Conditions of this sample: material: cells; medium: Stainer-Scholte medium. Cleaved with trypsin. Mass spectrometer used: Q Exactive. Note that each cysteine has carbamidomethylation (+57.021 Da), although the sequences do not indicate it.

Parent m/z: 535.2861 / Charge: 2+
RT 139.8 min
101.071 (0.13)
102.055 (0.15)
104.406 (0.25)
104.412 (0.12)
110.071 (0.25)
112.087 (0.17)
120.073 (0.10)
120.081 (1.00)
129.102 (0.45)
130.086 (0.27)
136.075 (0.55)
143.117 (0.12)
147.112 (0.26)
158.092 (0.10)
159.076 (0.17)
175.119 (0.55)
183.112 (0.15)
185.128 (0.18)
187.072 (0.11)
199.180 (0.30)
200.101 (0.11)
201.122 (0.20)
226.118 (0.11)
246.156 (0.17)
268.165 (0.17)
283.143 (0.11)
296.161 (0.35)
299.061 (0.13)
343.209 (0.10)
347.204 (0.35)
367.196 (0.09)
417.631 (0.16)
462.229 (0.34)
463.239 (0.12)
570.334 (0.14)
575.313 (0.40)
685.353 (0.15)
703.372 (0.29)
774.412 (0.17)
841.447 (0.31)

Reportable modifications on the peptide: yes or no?
Yes. Reportable: cyclisation to pyroglutamate on the N-terminus.

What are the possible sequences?
[Gln->pyro-Glu]-QALAQIDTAR 0.99

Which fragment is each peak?
101.071 -> immonium Q, 112.087 -> immonium R-17, 158.092 -> y(1)-17, 175.119 -> y(1), 246.156 -> y(2), 268.165 -> a(3), 296.161 -> b(3), 347.204 -> y(3), 367.196 -> b(4), 462.229 -> y(4), 575.313 -> y(5), 685.353 -> y(6)-18, 703.372 -> y(6), 774.412 -> y(7)

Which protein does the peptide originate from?
AMP-binding enzyme (L490_0926, A0ABR4RGJ8), residues 255 to 264.

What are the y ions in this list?
y1, y2, y3, y4, y5, y6 and y7.

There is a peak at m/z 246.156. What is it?
The m/z 246.156 peak is y(2), meaning the last 2 residues (AR), charge 1+.

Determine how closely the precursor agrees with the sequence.
theoretical_mz=535.2855; error=+1.2 ppm.